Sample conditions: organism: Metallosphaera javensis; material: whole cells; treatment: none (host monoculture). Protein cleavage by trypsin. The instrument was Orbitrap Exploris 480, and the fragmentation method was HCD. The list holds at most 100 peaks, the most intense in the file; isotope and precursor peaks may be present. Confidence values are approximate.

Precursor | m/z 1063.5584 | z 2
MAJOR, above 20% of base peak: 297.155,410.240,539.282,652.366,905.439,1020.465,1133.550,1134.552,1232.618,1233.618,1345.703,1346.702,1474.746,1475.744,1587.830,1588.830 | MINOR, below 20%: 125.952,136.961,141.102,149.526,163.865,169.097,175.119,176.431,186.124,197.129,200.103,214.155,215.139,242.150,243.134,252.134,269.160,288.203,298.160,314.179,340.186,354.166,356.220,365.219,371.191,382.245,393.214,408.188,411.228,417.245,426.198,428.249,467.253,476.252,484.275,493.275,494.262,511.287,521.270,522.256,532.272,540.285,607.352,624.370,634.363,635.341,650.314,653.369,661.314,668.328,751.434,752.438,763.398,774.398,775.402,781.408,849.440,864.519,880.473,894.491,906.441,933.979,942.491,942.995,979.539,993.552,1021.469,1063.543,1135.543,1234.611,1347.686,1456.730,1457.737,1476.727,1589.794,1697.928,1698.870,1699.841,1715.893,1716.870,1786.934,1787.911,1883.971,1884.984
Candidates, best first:
  IEPAQLEIVLDMLEDELR, 99%
Mods: none
Chemical formula: C93H156N22O32S
Calculated mass: 2125.0977 Da
Mass error: +2.2 ppm
Bond coverage: 16 of 17
Stretches of unproven order: I1-E2
Peak identities: y1 at 175.119, y2 at 288.203, y3 at 417.245, y4 at 532.272, y5 at 661.314, y6 at 774.398, y7 at 905.439, y8 at 1020.465, y9 at 1133.550, y10 at 1232.618, y11 at 1345.703, y12 at 1474.746, y13 at 1587.830, y14 at 1715.893, y15 at 1786.934, y16 at 1883.971, y16²⁺ at 942.491, b2 at 243.134, b3 at 340.186, b4 at 411.228, b5 at 539.282, b6 at 652.366, b7 at 781.408, b8 at 894.491, b9 at 993.552, y12-H2O at 1456.730, y14-NH3 at 1698.870, y14-H2O²⁺ at 849.440, y16-NH3²⁺ at 933.979, b4-H2O at 393.214, b5-H2O at 521.270, b5-NH3 at 522.256, b6-NH3 at 635.341, b7-H2O at 763.398, a2 at 215.139, a5 at 511.287, a6 at 624.370, int(PA-CO) at 141.102, int(PA) at 169.097, int(AQ) at 200.103, int(QL-CO) at 214.155, int(QL) at 242.150, int(PAQ) at 297.155, int(LEI) at 356.220, int(QLE) at 371.191, int(PAQL) at 410.240, int(EPAQ) at 426.198, int(QLEI) at 484.275, int(PAQ) M+1 at 298.160, b5 M+1 at 540.285, b6 M+1 at 653.369, y6 M+1 at 775.402, y7 M+1 at 906.441, y16²⁺ M+1 at 942.995, y8 M+1 at 1021.469, y9 M+1 at 1134.552, y10 M+1 at 1233.618, y10 M+2 at 1234.611, y11 M+1 at 1346.702, y12-H2O M+1 at 1457.737, y12 M+1 at 1475.744, y13 M+1 at 1588.830, y16 M+1 at 1884.984